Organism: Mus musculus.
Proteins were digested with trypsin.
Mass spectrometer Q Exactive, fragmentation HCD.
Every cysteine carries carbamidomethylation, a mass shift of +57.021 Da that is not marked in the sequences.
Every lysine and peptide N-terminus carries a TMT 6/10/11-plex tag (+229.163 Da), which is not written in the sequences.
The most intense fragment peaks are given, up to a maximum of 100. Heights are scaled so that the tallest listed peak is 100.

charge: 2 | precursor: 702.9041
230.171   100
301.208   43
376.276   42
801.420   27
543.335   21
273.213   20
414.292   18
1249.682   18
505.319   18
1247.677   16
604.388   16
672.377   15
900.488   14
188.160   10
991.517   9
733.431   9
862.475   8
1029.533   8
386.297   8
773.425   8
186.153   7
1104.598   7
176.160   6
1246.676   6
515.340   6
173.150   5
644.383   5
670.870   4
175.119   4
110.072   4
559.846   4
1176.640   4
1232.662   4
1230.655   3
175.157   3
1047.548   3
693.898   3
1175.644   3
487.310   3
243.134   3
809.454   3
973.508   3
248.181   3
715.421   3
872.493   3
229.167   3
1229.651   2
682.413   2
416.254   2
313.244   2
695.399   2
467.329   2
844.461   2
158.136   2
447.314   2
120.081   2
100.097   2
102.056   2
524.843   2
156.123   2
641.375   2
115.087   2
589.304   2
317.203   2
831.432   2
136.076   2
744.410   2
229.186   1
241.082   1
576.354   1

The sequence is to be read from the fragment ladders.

The neutral mass is 1403.794 Da for the 2+ precursor at m/z 702.9041.

With water plus a proton (19.018) as the starting point, the y ladder from the C-terminus reads:
y1 376.276: +357.258 = K(+229.16)
y2 505.319: +129.043 = E
y3 604.388: +99.069 = V
y4 733.431: +129.043 = E
y5 862.475: +129.044 = E
y6 991.517: +129.042 = E
y7 1104.598: +113.081 = L/I
Final y -> MH+: 300.20 = A with the terminal +229.16

From a start of one proton (1.007), the b ions read from the N-terminal end:
b1 301.208: +300.201 = A with the terminal +229.16
b2 414.292: +113.084 = L/I
b3 543.335: +129.043 = E
b4 672.377: +129.042 = E
b5 801.420: +129.043 = E
b6 900.488: +99.068 = V
b7 1029.533: +129.045 = E
Whole peptide (MH+, less water) minus the last b ion: 357.26 = K(+229.16)

Result: ALEEEVEK, 1403.791 Da (calculated). The mass differences alone cannot distinguish L from I.

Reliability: 99%
Labelled peaks: Imm-E (102.056) | whole tag (230.171) | internal LE (243.134) | a_1 (273.213) | b_1 (301.208) | y_1 (376.276) | a_2 (386.297) | b_2 (414.292) | y_2-H2O (487.310) | y_2 (505.319) | a_3 (515.340) | b_3 (543.335) | y_3 (604.388) | a_4 (644.383) | b_4 (672.377) | prec-H2O 2+ (693.898) | y_4-H2O (715.421) | y_4 (733.431) | a_5 (773.425) | b_5 (801.420) | y_5-H2O (844.461) | y_5 (862.475) | a_6 (872.493) | b_6 (900.488) | y_6-H2O (973.508) | y_6 (991.517) | b_7 (1029.533) | y_7 (1104.598)